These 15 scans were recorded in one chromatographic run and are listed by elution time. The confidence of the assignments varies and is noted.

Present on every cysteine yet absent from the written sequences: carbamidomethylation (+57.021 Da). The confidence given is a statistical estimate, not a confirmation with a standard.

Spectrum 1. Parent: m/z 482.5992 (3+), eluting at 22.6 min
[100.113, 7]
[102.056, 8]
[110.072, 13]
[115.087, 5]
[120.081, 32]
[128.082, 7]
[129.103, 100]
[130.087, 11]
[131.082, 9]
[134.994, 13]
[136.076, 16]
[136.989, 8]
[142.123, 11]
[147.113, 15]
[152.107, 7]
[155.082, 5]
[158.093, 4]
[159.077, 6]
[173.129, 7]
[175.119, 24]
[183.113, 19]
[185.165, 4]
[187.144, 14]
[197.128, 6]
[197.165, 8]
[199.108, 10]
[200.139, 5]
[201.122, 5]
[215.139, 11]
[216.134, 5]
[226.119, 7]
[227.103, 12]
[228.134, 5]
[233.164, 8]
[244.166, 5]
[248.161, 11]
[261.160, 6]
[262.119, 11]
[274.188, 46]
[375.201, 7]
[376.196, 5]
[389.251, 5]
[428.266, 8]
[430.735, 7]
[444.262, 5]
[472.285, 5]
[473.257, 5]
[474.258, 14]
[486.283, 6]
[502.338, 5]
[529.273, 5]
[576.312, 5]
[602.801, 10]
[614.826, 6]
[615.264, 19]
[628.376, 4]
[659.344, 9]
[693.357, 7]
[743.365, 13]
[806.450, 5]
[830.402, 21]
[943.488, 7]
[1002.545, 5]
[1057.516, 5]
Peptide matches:
  KLFNLSKED(-h2o)DVR | toss-up, 40%
  KLFNLSKEDD(-h2o)VR | toss-up, 40%
  something else | long shot, 20%
The fragments leave the site open.
Peak annotations (first sequence): Imm-E 102.056 | Imm-F 120.081 | y(1)-NH3 158.093 | y(1) 175.119 | y(2) 274.188 | int(LFN) 375.201 | b(3) 389.251 | y(9)++ 529.273 | y(10)++ 602.801 | y(5) 615.264 | y(11)++ 659.344 | y(6) 743.365 | y(7) 830.402 | y(8) 943.488 | y(9) 1057.516

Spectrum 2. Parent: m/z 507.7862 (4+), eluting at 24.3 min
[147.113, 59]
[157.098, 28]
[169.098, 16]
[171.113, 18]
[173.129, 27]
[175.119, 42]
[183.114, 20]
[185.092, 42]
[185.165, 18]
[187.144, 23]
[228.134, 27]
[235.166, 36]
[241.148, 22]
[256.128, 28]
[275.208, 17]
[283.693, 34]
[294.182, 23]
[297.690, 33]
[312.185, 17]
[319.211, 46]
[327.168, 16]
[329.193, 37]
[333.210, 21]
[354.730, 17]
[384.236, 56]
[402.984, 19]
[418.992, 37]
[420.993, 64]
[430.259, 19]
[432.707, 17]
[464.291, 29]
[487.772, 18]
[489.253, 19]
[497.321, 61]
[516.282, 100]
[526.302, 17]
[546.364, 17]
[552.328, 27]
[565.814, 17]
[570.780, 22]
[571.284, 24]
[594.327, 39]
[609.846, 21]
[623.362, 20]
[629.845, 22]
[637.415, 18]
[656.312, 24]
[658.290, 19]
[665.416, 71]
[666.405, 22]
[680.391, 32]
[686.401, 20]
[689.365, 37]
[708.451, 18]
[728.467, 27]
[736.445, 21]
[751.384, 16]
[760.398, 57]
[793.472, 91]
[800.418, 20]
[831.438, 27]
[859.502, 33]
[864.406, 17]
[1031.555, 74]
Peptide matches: not identified

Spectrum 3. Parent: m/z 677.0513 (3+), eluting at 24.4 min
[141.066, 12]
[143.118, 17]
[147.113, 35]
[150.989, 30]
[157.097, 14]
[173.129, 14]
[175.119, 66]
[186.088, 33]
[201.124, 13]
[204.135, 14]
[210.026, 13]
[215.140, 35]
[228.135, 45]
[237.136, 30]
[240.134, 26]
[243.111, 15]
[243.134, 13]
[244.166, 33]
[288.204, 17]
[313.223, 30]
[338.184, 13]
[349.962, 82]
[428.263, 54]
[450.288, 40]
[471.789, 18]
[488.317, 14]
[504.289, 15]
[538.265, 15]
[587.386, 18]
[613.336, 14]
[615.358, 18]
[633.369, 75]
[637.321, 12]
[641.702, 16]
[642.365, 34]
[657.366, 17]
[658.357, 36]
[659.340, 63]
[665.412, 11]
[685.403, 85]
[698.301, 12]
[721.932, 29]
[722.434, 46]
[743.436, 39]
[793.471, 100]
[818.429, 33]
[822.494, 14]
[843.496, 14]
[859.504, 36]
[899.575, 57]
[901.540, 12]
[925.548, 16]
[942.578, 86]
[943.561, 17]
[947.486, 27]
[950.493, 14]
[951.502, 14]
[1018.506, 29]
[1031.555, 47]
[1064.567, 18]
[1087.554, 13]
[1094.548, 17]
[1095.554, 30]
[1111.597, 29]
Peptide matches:
  ANGTTVHVGIHPSK(carb)VVITR | very likely, 85%
  something else | long shot, 15%
Elemental formula: C88H149N29O26; Calculated mass: 2028.1229 Da
Peak annotations: y(1) 175.119 | b(2) 186.088 | b(3) 243.111 | y(8)++ 471.789 | y(4) 488.317 | y(5) 587.386 | y(17)+++ 615.358 | y(13)++ 743.436 | y(15)++ 843.496 | y(8)-NH3 925.548 | y(8) 942.578 | b(10) 950.493 | b(10) iso1 951.502 | b(11) 1087.554

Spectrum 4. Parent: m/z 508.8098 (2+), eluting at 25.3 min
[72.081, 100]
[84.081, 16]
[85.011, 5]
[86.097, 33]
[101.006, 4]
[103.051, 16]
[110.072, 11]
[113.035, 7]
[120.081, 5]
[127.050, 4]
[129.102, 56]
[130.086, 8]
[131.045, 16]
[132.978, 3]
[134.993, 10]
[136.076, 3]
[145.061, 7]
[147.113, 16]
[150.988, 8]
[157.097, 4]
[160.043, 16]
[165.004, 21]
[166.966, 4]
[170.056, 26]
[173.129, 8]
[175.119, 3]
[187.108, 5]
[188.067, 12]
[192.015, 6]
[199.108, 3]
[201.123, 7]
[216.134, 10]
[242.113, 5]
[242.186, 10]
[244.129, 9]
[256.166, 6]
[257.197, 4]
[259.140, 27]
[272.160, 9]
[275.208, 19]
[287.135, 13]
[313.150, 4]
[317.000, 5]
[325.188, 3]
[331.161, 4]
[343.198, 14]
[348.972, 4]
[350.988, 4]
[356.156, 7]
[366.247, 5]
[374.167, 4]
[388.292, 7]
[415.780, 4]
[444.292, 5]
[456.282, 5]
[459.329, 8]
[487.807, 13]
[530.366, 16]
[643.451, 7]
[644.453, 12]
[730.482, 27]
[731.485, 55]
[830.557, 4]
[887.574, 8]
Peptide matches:
  (carb)-SGVSLAALKK | very likely, 85%
  something else | long shot, 15%
Elemental formula: C44H81N13O14; Calculated mass: 1015.6026 Da
Peak annotations: Imm-V 72.081 | Imm-K-NH3 84.081 | Imm-L/I 86.097 | a(1) 103.051 | y(1)-H2O 129.102 | y(1)-NH3 130.086 | b(1) 131.045 | y(1) 147.113 | int(GV) 157.097 | b(2)-H2O 170.056 | int(SL-CO) 173.129 | int(VS) 187.108 | b(2) 188.067 | int(SL) 201.123 | int(LK) 242.186 | int(GVS) 244.129 | int(LAA) 256.166 | y(2)-H2O 257.197 | a(3) 259.140 | int(SLA) 272.160 | y(2) 275.208 | b(3) 287.135 | int(SLAA) 343.198 | b(4)-H2O 356.156 | b(4) 374.167 | y(3) 388.292 | y(4) 459.329 | y(5) 530.366 | y(6) 643.451 | y(7) 730.482

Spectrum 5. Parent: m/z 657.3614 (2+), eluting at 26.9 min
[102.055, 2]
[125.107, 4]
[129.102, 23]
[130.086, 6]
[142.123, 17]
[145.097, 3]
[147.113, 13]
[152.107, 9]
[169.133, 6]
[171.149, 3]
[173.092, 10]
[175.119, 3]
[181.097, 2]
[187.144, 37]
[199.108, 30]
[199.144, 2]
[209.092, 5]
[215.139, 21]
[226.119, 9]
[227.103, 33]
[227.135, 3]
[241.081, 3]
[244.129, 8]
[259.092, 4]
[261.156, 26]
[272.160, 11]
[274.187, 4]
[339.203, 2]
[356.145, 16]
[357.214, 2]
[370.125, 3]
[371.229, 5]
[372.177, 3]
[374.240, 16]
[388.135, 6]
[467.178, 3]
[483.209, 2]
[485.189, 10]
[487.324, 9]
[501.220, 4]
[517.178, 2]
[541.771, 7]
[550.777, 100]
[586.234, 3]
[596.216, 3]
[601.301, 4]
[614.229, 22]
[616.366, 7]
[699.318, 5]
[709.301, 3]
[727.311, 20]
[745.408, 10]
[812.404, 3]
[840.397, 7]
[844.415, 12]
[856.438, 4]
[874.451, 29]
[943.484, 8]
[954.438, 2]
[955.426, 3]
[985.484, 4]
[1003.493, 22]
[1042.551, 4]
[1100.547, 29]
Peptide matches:
  TAVVVGTVTD(-h2o)DVR | long shot, 15%
  TAVVVGTVTDD(-h2o)VR | long shot, 15%
  TAVVVGTVT(-h2o)DDVR | long shot, 5%
  TAVVVGT(-h2o)VTDDVR | long shot, 5%
  something else | toss-up, 60%
The fragments leave the site open.
Peak annotations (first sequence): a(2) 145.097 | b(2) 173.092 | y(1) 175.119 | b(3) 272.160 | y(2) 274.187 | b(4) 371.229 | y(8) 844.415 | y(9) 943.484 | y(10) 1042.551

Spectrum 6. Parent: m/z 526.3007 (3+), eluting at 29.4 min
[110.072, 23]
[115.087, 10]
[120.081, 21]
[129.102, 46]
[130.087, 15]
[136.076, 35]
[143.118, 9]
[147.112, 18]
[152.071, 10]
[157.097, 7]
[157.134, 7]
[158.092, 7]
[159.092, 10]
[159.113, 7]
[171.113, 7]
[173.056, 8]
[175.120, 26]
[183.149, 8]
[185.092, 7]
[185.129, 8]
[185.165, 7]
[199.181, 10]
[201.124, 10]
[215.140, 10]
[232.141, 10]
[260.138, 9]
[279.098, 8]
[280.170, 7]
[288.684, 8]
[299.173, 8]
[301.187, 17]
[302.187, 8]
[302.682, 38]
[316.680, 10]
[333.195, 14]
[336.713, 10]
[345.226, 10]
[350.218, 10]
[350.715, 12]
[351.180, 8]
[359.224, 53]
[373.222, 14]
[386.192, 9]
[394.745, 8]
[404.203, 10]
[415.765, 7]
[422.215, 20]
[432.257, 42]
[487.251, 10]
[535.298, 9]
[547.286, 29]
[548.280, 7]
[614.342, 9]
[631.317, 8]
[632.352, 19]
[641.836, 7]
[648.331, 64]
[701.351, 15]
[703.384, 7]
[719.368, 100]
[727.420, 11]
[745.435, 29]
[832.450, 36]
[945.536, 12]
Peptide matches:
  (fo)-HGKAPILIATDVASR | likely, 65%
  HGK(fo)APILIATDVASR | long shot, 20%
  something else | long shot, 15%
The fragments leave the site open.
Peak annotations (first sequence): Imm-H 110.072 | int(VA-CO) 143.118 | int(IA-CO) 157.134 | y(1)-NH3 158.092 | int(VA) 171.113 | y(1) 175.120 | int(IA) 185.129 | b(5)++ 260.138 | b(6)++ 316.680 | b(3) 351.180 | b(7)++ 373.222 | b(4)-H2O 404.203 | b(4) 422.215 | y(4) 432.257 | y(5) 547.286 | b(6)-H2O 614.342 | b(6) 632.352 | y(6) 648.331 | y(7)-H2O 701.351 | y(7) 719.368 | b(7)-H2O 727.420 | b(7) 745.435 | y(8) 832.450 | y(9) 945.536

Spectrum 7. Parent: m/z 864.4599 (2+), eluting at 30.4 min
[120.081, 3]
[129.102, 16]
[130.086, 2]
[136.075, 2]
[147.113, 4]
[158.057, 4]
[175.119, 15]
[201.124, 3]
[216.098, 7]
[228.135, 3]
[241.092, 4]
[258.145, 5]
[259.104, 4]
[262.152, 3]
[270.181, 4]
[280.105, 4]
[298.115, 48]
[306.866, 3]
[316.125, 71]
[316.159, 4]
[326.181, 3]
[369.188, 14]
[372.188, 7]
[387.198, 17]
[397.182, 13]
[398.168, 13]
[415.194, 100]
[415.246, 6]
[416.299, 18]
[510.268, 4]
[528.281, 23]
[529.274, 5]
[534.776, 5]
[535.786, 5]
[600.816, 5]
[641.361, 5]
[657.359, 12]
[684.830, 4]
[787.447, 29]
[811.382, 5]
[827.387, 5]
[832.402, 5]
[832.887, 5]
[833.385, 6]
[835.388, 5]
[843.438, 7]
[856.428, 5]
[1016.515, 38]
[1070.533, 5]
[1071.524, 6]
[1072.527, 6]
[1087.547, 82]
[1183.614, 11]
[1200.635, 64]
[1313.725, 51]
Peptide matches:
  (carb)-NTGVILANDANADRLK | likely, 75%
  something else | long shot, 25%
Peak annotations: y(1)-H2O 129.102 | y(1)-NH3 130.086 | y(1) 147.113 | b(1) 158.057 | b(2)-H2O 241.092 | int(TGV) 258.145 | b(2) 259.104 | int(GVI) 270.181 | b(3)-H2O 298.115 | b(3) 316.125 | a(4) 387.198 | b(4)-H2O 397.182 | b(4)-NH3 398.168 | b(4) 415.194 | y(3) 416.299 | b(5)-H2O 510.268 | b(5) 528.281 | y(11)++ 600.816 | b(6) 641.361 | y(12)++ 657.359 | y(7) 787.447 | y(9) 1016.515 | y(10)-NH3 1070.533 | y(10) 1087.547 | y(11)-NH3 1183.614 | y(11) 1200.635 | y(12) 1313.725

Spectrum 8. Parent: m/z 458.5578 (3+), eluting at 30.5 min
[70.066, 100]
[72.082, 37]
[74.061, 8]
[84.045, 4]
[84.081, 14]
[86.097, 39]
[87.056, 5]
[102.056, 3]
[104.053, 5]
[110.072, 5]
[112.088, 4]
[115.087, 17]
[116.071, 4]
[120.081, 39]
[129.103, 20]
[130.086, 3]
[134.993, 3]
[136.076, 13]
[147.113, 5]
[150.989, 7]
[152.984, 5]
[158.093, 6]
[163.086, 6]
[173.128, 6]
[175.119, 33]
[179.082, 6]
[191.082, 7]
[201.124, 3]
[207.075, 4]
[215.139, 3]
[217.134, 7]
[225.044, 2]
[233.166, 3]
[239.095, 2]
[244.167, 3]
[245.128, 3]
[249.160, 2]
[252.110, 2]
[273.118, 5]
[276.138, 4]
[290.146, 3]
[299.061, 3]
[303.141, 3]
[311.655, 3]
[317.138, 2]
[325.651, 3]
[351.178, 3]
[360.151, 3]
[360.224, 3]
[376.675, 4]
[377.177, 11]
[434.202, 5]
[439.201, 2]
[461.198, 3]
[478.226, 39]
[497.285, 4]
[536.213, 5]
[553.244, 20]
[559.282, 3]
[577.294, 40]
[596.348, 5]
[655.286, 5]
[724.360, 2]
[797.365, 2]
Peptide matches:
  M(diox)KFNPFVTSDR | very likely, 85%
  something else | long shot, 15%
Elemental formula: C60H92N16O19S; Calculated mass: 1372.6445 Da
Peak annotations: Imm-P 70.066 | Imm-V 72.082 | Imm-T 74.061 | Imm-K-NH3 84.081 | Imm-N 87.056 | Imm-M 104.053 | Imm-R-NH3 112.088 | Imm-F 120.081 | y(1)-NH3 158.093 | int(VT-CO) 173.128 | y(1) 175.119 | int(VT) 201.124 | int(PF-CO) 217.134 | int(PF) 245.128 | y(2)-NH3 273.118 | y(2) 290.146 | b(5)-NH3++ 317.138 | b(5)++ 325.651 | y(3)-NH3 360.151 | y(3) 377.177 | b(3) 439.201 | y(4)-NH3 461.198 | y(4) 478.226 | b(4)-NH3 536.213 | b(4) 553.244 | y(5)-H2O 559.282 | y(5) 577.294 | y(6) 724.360 | b(6) 797.365

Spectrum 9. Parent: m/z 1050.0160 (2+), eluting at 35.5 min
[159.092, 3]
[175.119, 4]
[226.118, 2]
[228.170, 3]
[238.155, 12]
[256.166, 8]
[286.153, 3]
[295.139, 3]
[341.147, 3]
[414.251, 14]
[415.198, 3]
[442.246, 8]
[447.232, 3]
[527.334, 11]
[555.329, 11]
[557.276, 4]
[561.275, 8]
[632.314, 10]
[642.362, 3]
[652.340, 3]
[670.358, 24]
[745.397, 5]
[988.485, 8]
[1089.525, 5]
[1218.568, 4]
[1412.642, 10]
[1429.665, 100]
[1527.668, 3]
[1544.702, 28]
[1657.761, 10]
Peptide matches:
  (fo)-KVWLDPNETNEIANANSR | very likely, 90%
Elemental formula: C89H139N27O32; Calculated mass: 2098.0079 Da
Peak annotations: Imm-W 159.092 | y(1) 175.119 | a(2) 228.170 | b(2)-H2O 238.155 | b(2) 256.166 | int(PNE) 341.147 | a(3) 414.251 | int(WLD) 415.198 | b(3) 442.246 | y(4) 447.232 | a(4) 527.334 | b(4) 555.329 | y(5) 561.275 | y(6) 632.314 | a(5) 642.362 | b(5)-H2O 652.340 | b(5) 670.358 | y(7) 745.397 | y(9) 988.485 | y(10) 1089.525 | y(11) 1218.568 | y(13)-NH3 1412.642 | y(13) 1429.665 | y(14)-NH3 1527.668 | y(14) 1544.702 | y(15) 1657.761

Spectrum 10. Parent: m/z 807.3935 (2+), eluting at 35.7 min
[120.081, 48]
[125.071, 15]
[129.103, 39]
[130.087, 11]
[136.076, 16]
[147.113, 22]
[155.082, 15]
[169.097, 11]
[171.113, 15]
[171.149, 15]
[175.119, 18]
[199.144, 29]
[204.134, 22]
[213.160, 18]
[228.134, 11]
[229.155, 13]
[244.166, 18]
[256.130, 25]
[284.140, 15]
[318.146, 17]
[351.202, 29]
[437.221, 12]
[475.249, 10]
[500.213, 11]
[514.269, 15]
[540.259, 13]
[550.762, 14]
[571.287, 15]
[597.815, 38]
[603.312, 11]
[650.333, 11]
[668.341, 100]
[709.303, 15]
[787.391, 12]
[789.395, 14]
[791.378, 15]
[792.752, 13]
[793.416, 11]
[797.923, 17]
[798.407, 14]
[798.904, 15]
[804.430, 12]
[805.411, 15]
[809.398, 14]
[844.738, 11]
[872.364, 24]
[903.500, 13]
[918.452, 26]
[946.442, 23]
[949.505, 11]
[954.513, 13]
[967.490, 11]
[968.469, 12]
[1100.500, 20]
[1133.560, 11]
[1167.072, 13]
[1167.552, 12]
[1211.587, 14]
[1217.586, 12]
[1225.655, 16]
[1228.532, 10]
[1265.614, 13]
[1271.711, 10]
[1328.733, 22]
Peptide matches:
  (fo)-INFDKYHPGYFGK | very likely, 90%
Elemental formula: C78H104N18O20; Calculated mass: 1612.7674 Da
Peak annotations: Imm-F 120.081 | y(1)-H2O 129.103 | y(1)-NH3 130.087 | Imm-Y 136.076 | y(1) 147.113 | int(PG) 155.082 | y(2) 204.134 | a(2) 228.134 | b(2) 256.130 | int(PGY) 318.146 | y(3) 351.202 | b(4)-H2O 500.213 | y(4) 514.269 | b(9)++ 550.762 | y(5) 571.287 | y(6) 668.341 | b(6)-H2O 791.378 | a(7) 918.452 | b(7) 946.442 | y(8) 968.469 | y(10) 1211.587

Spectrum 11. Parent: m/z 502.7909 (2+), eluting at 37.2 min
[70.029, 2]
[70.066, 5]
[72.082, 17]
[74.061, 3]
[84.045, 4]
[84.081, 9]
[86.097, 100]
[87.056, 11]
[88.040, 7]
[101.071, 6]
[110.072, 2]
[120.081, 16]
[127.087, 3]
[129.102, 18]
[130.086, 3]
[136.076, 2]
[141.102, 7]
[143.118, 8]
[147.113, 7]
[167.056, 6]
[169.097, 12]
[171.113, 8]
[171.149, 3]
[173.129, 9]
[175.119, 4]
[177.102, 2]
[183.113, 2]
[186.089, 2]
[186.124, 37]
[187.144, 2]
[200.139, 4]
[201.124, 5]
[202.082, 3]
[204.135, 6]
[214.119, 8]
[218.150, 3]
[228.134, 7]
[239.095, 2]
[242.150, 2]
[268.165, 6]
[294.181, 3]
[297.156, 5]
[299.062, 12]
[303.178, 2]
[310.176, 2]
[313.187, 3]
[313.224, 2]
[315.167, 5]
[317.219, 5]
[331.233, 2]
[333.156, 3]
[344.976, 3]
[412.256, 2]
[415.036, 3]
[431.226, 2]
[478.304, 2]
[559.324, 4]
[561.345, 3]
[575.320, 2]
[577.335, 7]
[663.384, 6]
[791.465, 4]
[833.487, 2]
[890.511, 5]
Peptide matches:
  NVTLP(ox)AVFK | toss-up, 40%
  something else | toss-up, 60%
Peak annotations: Imm-P 70.066 | Imm-V 72.082 | Imm-T 74.061 | Imm-K-NH3 84.081 | Imm-L/I 86.097 | a(1) 87.056 | Imm-F 120.081 | y(1)-H2O 129.102 | y(1)-NH3 130.086 | int(AV-CO) 143.118 | y(1) 147.113 | int(AV) 171.113 | int(VT-CO) 173.129 | int(VT-H2O) 183.113 | a(2) 186.124 | int(VT) 201.124 | b(2) 214.119 | y(2) 294.181 | b(3)-H2O 297.156 | b(3) 315.167 | int(P(ox)AVF) 431.226 | y(5) 577.335 | y(7) 791.465

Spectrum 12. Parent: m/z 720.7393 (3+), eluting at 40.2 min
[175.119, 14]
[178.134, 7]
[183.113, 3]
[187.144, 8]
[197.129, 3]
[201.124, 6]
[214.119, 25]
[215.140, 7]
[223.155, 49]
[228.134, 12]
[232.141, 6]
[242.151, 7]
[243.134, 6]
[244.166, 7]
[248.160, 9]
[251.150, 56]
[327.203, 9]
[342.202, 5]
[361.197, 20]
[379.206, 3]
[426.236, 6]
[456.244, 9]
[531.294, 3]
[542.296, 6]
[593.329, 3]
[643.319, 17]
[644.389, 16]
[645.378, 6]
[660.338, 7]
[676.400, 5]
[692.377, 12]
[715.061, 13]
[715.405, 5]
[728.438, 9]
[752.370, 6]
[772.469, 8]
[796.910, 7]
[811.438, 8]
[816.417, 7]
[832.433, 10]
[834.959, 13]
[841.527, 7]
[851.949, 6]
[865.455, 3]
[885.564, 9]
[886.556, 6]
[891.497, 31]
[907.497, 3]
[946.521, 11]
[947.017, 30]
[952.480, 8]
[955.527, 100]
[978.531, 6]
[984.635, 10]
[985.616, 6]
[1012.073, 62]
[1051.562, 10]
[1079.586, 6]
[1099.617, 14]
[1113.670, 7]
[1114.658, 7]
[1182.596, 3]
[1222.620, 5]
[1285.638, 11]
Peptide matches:
  HLQLAIRNDEELNK(fo)LLGR | very likely, 85%
  something else | long shot, 15%
Elemental formula: C93H158N30O29; Calculated mass: 2159.1811 Da
Peak annotations: y(1) 175.119 | int(EL-CO) 215.140 | a(2) 223.155 | int(LN) 228.134 | y(2) 232.141 | int(LQ) 242.151 | int(EL) 243.134 | b(2) 251.150 | b(3)-H2O 361.197 | b(3) 379.206 | b(9)++ 531.294 | b(11)++ 660.338 | precursor-NH3+++ 715.061 | y(6) 728.438 | y(14)++ 834.959 | y(7) 841.527 | b(14)++ 851.949 | y(15)++ 891.497 | y(16)-H2O++ 946.521 | y(16)-NH3++ 947.017 | y(16)++ 955.527 | y(17)++ 1012.073 | y(9) 1099.617

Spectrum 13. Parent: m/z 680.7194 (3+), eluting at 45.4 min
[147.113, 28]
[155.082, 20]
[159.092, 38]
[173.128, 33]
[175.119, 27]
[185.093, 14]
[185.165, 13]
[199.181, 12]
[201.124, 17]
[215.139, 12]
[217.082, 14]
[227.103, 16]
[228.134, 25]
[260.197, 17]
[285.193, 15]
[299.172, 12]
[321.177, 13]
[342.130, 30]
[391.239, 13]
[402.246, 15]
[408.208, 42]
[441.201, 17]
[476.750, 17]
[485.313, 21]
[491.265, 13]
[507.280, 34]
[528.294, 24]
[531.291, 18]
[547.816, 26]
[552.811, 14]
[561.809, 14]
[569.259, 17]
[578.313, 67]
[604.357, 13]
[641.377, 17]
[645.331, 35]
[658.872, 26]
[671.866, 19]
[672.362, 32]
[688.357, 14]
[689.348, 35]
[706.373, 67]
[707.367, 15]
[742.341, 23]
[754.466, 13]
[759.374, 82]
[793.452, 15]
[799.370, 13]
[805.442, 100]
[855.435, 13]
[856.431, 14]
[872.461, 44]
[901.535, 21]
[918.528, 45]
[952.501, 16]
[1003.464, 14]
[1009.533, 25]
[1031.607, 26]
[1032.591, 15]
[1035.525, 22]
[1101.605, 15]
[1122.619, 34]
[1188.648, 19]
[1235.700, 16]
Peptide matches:
  K(fo)KPAGPSVSELIVQAVSSSK | toss-up, 50%
  KK(fo)PAGPSVSELIVQAVSSSK | long shot, 25%
  (fo)-KKPAGPSVSELIVQAVSSSK | long shot, 10%
The fragments leave the site open.
Peak annotations (first sequence): y(1) 147.113 | int(GP) 155.082 | int(PS) 185.093 | int(SE) 217.082 | int(VQ) 228.134 | b(2) 285.193 | int(VQA) 299.172 | y(3) 321.177 | y(4) 408.208 | y(5) 507.280 | b(11)-H2O++ 552.811 | b(11)++ 561.809 | y(6) 578.313 | y(7)-H2O 688.357 | y(7)-NH3 689.348 | y(7) 706.373 | b(8) 793.452 | y(8) 805.442 | y(9) 918.528 | b(10) 1009.533 | y(10) 1031.607 | b(11) 1122.619 | b(12) 1235.700

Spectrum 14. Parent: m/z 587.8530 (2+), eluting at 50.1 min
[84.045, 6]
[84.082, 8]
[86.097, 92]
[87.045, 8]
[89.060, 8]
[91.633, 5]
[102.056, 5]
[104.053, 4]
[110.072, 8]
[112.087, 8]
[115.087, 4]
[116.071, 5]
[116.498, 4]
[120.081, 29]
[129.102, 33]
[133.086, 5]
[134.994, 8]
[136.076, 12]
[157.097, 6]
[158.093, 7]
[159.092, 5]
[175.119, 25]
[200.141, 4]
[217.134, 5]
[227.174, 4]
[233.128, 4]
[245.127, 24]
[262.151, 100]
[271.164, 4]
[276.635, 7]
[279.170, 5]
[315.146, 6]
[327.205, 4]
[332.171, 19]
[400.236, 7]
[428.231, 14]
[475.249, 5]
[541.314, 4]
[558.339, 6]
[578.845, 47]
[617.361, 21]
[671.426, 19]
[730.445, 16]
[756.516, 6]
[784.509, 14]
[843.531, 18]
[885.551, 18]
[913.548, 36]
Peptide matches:
  (fo)-FRLILIESR | very likely, 85%
  something else | long shot, 15%
Elemental formula: C54H91N15O14; Calculated mass: 1173.6870 Da
Peak annotations: Imm-E-H2O 84.045 | Imm-L/I 86.097 | Imm-E 102.056 | Imm-R-NH3 112.087 | Imm-F 120.081 | y(1)-NH3 158.093 | y(1) 175.119 | int(LI) 227.174 | y(2)-NH3 245.127 | y(2) 262.151 | b(2)-NH3 315.146 | b(2) 332.171 | b(3)-NH3 428.231 | b(4)-NH3 541.314 | b(4) 558.339 | precursor-H2O++ 578.845 | y(5) 617.361 | b(5) 671.426 | y(6) 730.445 | a(6) 756.516 | b(6) 784.509 | y(7) 843.531 | a(7) 885.551 | b(7) 913.548

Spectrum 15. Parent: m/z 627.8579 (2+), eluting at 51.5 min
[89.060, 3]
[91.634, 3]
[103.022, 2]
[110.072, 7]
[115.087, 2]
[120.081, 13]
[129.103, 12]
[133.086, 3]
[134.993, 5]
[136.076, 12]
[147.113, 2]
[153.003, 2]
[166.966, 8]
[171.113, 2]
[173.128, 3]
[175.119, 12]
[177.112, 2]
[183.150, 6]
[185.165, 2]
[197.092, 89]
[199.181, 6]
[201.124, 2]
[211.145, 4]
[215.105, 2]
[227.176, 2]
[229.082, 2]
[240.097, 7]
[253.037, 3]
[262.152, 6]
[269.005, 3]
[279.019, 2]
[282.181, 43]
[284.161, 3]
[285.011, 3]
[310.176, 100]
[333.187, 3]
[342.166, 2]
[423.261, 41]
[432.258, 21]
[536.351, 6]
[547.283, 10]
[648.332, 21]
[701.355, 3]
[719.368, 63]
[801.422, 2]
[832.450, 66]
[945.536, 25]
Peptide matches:
  (fo)-APILIATDVASR | very likely, 90%
Elemental formula: C55H95N15O18; Calculated mass: 1253.6980 Da
Peak annotations: int(VA) 171.113 | y(1) 175.119 | int(PI-CO) 183.150 | b(2) 197.092 | int(IL-CO) 199.181 | int(PI) 211.145 | int(DV) 215.105 | int(IL) 227.176 | y(2) 262.152 | a(3) 282.181 | b(3) 310.176 | y(3) 333.187 | b(4) 423.261 | y(4) 432.258 | y(5) 547.283 | y(6) 648.332 | y(7)-H2O 701.355 | y(7) 719.368 | y(8) 832.450 | y(9) 945.536

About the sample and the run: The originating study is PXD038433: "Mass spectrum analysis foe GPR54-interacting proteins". The sample is from Mus musculus. Conditions of this sample: strain: RAW264.7; material: macrophage cell line whole-cell lysate; time: 20 minutes; extract: anti-Gpr54 immunoprecipitation, on-bead tryptic digest. Enzymatic digestion was performed using trypsin. Peptides were fragmented with HCD and the spectra were recorded on Q Exactive.